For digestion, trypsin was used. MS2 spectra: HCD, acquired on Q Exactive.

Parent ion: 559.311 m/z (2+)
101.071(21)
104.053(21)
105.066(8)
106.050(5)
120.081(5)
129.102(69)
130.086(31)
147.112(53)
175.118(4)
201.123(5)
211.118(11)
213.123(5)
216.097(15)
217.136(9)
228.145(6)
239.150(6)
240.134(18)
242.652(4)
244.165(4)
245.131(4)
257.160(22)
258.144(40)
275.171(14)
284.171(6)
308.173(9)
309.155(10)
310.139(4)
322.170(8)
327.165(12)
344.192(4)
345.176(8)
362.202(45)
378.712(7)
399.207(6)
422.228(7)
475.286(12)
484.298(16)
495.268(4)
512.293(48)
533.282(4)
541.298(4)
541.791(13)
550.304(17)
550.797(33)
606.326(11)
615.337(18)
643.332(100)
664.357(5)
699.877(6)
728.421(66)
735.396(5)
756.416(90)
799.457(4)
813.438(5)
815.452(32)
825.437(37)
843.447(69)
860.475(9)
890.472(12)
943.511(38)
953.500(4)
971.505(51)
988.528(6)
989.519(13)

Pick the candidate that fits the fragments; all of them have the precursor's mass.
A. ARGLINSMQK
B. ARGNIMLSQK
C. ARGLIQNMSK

Answer B: ARGNIMLSQK. The b and y ions that match come to 7 for A, 16 for B and 4 for C.

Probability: 0.99
Ions assigned:
m/z 101.071: imm. Q
m/z 104.053: imm. M
m/z 129.102: y1-H2O
m/z 130.086: y1-NH3
m/z 147.112: y1
m/z 201.123: internal LS
m/z 211.118: b2-NH3
m/z 216.097: internal SQ
m/z 217.136: internal IM-CO
m/z 228.145: b2
m/z 245.131: internal IM
m/z 257.160: y2-H2O
m/z 258.144: y2-NH3
m/z 275.171: y2
m/z 322.170: b6++
m/z 344.192: y3-H2O
m/z 345.176: y3-NH3
m/z 362.202: y3
m/z 378.712: b7++
m/z 399.207: b4
m/z 422.228: b8++
m/z 475.286: y4
m/z 484.298: a5
m/z 495.268: b5-NH3
m/z 512.293: b5
m/z 550.304: precursor-H2O++
m/z 550.797: precursor-NH3++
m/z 606.326: y5
m/z 615.337: a6
m/z 643.332: b6
m/z 728.421: a7
m/z 756.416: b7
m/z 815.452: a8
m/z 825.437: b8-H2O
m/z 843.447: b8
m/z 890.472: y8
m/z 943.511: a9
m/z 953.500: b9-H2O
m/z 971.505: b9